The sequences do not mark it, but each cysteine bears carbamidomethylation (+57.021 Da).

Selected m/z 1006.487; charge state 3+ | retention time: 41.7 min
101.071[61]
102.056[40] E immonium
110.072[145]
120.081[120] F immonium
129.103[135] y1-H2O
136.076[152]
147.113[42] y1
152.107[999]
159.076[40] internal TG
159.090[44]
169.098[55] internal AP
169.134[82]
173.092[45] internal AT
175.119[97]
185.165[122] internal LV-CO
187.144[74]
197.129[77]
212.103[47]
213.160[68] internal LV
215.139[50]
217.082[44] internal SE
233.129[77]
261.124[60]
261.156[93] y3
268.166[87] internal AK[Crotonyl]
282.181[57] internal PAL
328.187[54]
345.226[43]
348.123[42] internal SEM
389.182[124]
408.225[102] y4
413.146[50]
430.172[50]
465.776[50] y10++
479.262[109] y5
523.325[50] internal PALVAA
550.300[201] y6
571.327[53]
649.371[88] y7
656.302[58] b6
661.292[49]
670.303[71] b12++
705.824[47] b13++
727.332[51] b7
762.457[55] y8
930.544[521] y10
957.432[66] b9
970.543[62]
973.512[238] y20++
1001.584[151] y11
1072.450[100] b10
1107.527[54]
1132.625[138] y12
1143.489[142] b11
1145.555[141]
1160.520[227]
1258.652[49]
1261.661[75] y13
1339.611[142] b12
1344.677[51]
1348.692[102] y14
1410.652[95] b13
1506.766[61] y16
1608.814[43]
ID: TPGREDATEDAK[Crotonyl]ATGTSEMAPALVAAFGGK (99%)
Elemental formula: C128H205N35O47S; Calculated mass: 3016.4448 Da; Share of listed intensity explained: 55%; Bonds covered: 20 of 29; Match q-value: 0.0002; Stretches of unproven order: T1-D6, T8-E9, G15-T16, P21-A22

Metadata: Source organism: Escherichia coli. Sample details: material: whole-cell protein; genotype: wild type; extract: crotonyl-lysine peptide enrichment. Digestion of the proteins employed trypsin. These are HCD spectra acquired on Q Exactive.